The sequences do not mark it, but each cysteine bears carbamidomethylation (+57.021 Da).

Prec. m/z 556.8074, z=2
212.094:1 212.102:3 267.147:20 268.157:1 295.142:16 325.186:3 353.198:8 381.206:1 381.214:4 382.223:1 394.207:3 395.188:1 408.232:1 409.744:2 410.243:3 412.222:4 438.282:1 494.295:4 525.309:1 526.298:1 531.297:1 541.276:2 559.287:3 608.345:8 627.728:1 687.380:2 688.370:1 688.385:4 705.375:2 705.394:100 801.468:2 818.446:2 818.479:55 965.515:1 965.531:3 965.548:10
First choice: FFLPNISFK [confident, 99%]
Monoisotopic mass: 1111.6066 Da
Organism: Candidatus Lokiarchaeum
Precursor neutral mass: 1111.600 Da
Residues the ladder does not order: S7-K9
Assignments:
705.394: y6
818.479: y7
267.147: a2
295.142: b2
965.548: y8
608.345: y5
353.198: y6^2
412.222: internal PNIS
381.214: y3
494.295: y4
325.186: internal LPN
559.287: internal PNISF
212.102: internal PN
409.744: y7^2
687.380: y6-H2O
688.370: y6-NH3
408.232: b3

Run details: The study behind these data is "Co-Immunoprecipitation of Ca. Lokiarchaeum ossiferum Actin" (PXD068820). The material is from Candidatus Lokiarchaeum ossiferum. Experimental condition: material: formaldehyde-crosslinked cell lysate; treatment: IgG beads (control); extract: immunoprecipitation, on-bead digest. The proteins had been digested by trypsin. Measurements were performed with timsTOF HT as the instrument.